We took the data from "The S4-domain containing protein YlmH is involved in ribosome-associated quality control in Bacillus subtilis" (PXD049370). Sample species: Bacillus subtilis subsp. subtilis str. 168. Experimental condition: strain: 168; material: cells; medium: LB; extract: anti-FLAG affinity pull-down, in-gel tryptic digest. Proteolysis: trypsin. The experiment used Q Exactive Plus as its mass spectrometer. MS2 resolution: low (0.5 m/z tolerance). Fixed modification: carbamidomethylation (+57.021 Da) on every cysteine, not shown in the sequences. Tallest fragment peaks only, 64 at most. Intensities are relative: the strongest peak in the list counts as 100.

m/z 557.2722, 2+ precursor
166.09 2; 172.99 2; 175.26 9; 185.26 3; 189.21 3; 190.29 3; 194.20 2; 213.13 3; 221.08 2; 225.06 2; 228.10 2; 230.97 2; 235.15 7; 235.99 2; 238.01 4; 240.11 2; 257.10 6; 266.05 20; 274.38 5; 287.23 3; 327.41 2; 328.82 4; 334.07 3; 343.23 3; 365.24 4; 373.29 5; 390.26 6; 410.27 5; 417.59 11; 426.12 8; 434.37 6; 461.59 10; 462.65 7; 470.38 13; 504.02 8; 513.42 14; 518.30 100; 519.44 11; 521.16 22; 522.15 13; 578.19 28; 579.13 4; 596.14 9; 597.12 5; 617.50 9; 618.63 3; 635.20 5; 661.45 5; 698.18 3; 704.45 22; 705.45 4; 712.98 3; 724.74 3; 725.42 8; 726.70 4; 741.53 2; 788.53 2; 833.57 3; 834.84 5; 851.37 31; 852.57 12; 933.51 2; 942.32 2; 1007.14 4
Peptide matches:
  YVM[+15.9949]SVGATNR (confidence 99%)
Calculated monoisotopic mass: 1112.5284 Da
Mass error: +1.3 ppm
Backbone bonds with an ion: 7 of 9
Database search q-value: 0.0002
Protein: Cell wall-associated protease (wprA, P54423)
Residues: 602-611
Protein's organism: Bacillus subtilis
Order not shown by the fragments: Y1-V2, T8-N9
Interpreted peaks:
- y1, 175.26
- y3, 390.26
- y4, 461.59
- y5, 518.30
- y6, 617.50
- y7, 704.45
- y8, 851.37
- y8 2+, 426.12
- b3, 410.27
- b5, 596.14
- y3-NH3, 373.29
- y8-H2O, 833.57
- y9-NH3, 933.51
- b5-H2O, 578.19
- b6-H2O, 635.20
- a2, 235.15
- y5 M+1, 519.44
- b5-H2O M+1, 579.13
- b5 M+1, 597.12
- y6 M+1, 618.63
- y7 M+1, 705.45
- y8 M+1, 852.57